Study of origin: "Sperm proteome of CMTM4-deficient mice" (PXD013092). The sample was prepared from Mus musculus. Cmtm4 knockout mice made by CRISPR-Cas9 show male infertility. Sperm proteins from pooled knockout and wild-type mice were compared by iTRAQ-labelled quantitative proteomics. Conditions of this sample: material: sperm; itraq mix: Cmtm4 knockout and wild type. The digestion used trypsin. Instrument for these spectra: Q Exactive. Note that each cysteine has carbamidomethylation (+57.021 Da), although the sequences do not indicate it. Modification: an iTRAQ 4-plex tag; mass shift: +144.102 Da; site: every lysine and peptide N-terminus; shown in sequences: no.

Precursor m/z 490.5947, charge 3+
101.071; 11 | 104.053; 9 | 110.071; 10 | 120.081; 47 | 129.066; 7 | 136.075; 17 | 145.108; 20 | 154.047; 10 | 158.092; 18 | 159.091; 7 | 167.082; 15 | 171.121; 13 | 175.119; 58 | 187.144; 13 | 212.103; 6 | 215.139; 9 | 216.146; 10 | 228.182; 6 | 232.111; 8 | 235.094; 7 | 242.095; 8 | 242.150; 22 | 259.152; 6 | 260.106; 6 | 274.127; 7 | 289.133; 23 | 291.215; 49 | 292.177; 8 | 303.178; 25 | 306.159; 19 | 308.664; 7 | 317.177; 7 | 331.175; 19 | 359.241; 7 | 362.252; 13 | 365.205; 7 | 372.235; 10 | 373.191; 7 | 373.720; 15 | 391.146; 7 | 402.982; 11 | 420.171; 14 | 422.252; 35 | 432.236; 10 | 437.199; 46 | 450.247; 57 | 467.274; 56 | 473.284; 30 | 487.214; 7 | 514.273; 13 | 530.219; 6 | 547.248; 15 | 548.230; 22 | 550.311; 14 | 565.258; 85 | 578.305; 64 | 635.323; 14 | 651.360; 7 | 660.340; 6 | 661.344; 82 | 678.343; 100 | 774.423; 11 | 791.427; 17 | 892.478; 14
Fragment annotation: 175.119 y1 +R; 306.159 y2 +M; 437.199 y3 +M; 565.258 y4 +Q; 678.343 y5 +I; 791.427 y6 +L; 892.478 y7 +T; 216.146 b1 +A; 303.178 b2 +S; 450.247 b3 +F; 578.305 b4 +Q; 158.092 y1-NH3; 289.133 y2-NH3; 420.171 y3-NH3; 547.248 y4-H2O; 548.230 y4-NH3; 432.236 b3-H2O; 661.344 b5-H2O; 774.423 b6-H2O; 422.252 a3; 550.311 a4; 187.144 internal-TL-CO; 215.139 internal-TL; 232.111 internal-QM-CO; 242.150 internal-IQ; 260.106 internal-QM; 373.191 internal-IQM; 391.146 internal-QMM; 101.071 imm Q; 104.053 imm M; 120.081 imm F; 145.108 tag ion
Likeliest peptide: ASFQTLIQMMR (very high, 99%)
Modifications: only the fixed ones
Explained intensity: 69%
Species: Mus musculus
Observed mass: 1468.762 Da
Stretches of unproven order: none